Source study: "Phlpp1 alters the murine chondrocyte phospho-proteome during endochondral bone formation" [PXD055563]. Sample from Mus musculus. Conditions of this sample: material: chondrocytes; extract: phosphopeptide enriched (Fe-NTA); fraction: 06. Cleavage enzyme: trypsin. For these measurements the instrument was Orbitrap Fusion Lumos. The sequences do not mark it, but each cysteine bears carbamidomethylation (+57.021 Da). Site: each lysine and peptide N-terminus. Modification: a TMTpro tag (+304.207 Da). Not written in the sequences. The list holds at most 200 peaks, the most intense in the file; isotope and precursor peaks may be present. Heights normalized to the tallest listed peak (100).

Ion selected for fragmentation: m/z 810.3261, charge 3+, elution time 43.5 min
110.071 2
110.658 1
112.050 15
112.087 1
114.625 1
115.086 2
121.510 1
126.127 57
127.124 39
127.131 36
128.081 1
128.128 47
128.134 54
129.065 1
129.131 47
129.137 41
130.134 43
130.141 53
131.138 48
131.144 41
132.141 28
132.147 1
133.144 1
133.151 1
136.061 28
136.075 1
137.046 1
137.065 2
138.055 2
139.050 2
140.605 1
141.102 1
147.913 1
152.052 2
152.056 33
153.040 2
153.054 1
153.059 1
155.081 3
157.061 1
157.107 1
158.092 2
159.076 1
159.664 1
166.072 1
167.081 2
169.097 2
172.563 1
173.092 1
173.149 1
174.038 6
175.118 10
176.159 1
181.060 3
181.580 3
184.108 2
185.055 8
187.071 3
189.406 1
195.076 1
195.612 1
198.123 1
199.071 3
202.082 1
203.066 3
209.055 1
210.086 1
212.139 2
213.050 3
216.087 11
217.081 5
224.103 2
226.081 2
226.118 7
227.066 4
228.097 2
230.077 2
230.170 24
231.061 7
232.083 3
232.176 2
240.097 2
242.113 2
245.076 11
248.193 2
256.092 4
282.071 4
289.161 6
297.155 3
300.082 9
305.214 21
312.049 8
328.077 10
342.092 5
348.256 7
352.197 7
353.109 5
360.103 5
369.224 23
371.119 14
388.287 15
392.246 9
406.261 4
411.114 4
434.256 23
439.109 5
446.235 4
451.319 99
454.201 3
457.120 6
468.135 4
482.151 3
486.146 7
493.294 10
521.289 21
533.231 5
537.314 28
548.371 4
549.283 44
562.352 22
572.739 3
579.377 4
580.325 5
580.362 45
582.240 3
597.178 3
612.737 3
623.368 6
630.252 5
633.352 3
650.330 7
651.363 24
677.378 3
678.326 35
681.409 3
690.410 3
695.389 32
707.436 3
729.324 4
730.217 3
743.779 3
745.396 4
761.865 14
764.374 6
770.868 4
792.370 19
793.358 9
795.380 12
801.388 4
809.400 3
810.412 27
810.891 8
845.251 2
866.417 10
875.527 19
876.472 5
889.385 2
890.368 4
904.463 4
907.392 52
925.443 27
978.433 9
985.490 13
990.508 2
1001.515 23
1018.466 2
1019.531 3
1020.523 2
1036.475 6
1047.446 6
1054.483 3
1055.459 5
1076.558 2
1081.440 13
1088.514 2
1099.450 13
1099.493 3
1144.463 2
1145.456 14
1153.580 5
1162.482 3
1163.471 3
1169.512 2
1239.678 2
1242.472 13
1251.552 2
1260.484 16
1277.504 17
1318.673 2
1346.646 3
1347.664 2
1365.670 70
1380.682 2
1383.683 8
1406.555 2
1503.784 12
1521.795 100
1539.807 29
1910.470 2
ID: EDENDAS[Phospho]DDEDDDEK
Certainty: 99%
Molecular formula: C80[13C]14H144N19[15N]4O49P
Monoisotopic mass: 2427.9572 Da
Error: -0.3 ppm
Share of listed intensity explained: 50%
Bonds covered: 12 of 14
Protein: PAX3- and PAX7-binding protein 1 (Paxbp1, P58501)
Observed mass: 2427.956 Da
Explained peaks:
* 126.127 = reporter ion
* 127.124 = reporter ion
* 127.131 = reporter ion
* 128.128 = reporter ion
* 128.134 = reporter ion
* 129.131 = reporter ion
* 129.137 = reporter ion
* 130.134 = reporter ion
* 130.141 = reporter ion
* 131.138 = reporter ion
* 131.144 = reporter ion
* 132.141 = reporter ion
* 132.147 = reporter ion
* 133.144 = reporter ion
* 133.151 = reporter ion
* 305.214 = cleaved tag
* 342.092 = internal-DDE-H2O
* 360.103 = internal-DDE
* 406.261 = a1
* 434.256 = b1
* 451.319 = y1
* 521.289 = a2
* 549.283 = b2
* 562.352 = y2-H2O
* 580.362 = y2
* 650.330 = a3
* 677.378 = y3-H2O
* 678.326 = b3
* 695.389 = y3
* 764.374 = a4
* 792.370 = b4
* 889.385 = b5-H2O
* 890.368 = b5-NH3
* 907.392 = b5
* 925.443 = y5
* 978.433 = b6
* 1036.475 = y6-H2O
* 1047.446 = b7-H3PO4
* 1054.483 = y6
* 1162.482 = b8-H3PO4
* 1169.512 = y7
* 1277.504 = b9-H3PO4
* 1406.555 = b10-H3PO4